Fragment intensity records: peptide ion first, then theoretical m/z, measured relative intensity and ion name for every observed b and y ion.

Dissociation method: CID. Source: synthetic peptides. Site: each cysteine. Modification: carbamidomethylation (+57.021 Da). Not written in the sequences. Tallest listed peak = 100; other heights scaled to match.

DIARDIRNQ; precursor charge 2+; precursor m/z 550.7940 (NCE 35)
'229.118': 4 = b2
'401.220': 4 = y6 2+
'417.220': 8 = y3
'436.738': 5 = y7 2+
'493.281': 100 = y8 2+
'530.305': 8 = y4
'571.283': 4 = b5
'684.367': 3 = b6

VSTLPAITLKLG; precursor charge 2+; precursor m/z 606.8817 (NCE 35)
'187.108': 1 = b2
'189.123': 3 = y2
'288.155': 3 = b3
'317.218': 7 = y3
'401.239': 12 = b4
'406.766': 12 = y8 2+
'430.302': 4 = y4
'463.308': 3 = y9 2+
'498.292': 2 = b5
'512.824': 8 = b10 2+
'513.832': 6 = y10 2+
'531.350': 16 = y5
'557.348': 5 = y11 2+
'569.329': 24 = b6
'644.434': 6 = y6
'682.413': 10 = b7
'715.471': 3 = y7
'783.461': 2 = b8
'812.524': 100 = y8
'896.545': 6 = b9
'925.608': 5 = y9
'1024.640': 14 = b10
'1026.656': 7 = y10
'1113.688': 1 = y11

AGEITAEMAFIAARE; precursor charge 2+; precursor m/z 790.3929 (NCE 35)
'258.108': 2 = b3
'304.162': 7 = y2
'371.193': 3 = b4
'375.199': 15 = y3
'446.236': 30 = y4
'454.737': 2 = y8 2+
'472.240': 3 = b5
'543.277': 5 = b6
'559.320': 22 = y5
'672.320': 8 = b7
'706.388': 28 = y6
'716.866': 100 = b14 2+
'777.425': 13 = y7
'803.360': 4 = b8
'874.398': 18 = b9
'908.466': 15 = y8
'1021.466': 18 = b10
'1037.508': 18 = y9
'1108.546': 13 = y10
'1134.550': 24 = b11
'1205.587': 19 = b12
'1209.593': 14 = y11
'1276.624': 9 = b13
'1322.677': 1 = y12

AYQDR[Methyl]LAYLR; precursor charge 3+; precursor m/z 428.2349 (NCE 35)
'235.108': 10 = b2
'288.203': 2 = y2
'324.659': 2 = b5 2+
'363.166': 2 = b3
'381.201': 5 = b6 2+
'403.256': 4 = y6 2+
'416.719': 11 = b7 2+
'451.266': 11 = y3
'460.769': 15 = y7 2+
'498.251': 2 = b8 2+
'522.303': 7 = y4
'524.799': 100 = y8 2+
'606.330': 7 = y9 2+
'648.310': 1 = b5